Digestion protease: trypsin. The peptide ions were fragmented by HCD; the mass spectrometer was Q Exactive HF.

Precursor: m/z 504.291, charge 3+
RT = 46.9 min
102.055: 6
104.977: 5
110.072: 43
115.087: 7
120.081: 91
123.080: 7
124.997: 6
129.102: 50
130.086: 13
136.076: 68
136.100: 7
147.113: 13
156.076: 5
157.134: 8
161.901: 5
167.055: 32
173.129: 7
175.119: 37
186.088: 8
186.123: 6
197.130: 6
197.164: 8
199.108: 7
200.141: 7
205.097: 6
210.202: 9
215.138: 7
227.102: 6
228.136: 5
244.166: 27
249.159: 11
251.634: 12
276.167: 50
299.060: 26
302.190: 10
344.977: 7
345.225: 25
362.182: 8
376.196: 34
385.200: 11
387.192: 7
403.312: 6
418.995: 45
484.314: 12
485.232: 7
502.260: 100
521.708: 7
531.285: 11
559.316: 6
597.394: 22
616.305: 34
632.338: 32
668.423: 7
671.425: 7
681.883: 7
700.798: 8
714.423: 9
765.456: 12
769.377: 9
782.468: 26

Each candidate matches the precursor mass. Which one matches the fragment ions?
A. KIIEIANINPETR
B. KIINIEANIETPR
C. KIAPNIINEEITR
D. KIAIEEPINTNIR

The answer is A, KIIEIANINPETR. b and y ions matched: 9 for A, 4 for B, 2 for C and 1 for D.

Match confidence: firm, 99%
Peak annotations:
102.055: immonium E
175.119: y1
251.634: y4++
276.167: y2
387.192: y3-H2O
484.314: b4
485.232: y4-NH3
502.260: y4
597.394: b5
616.305: y5
668.423: b6
765.456: b7-NH3
782.468: b7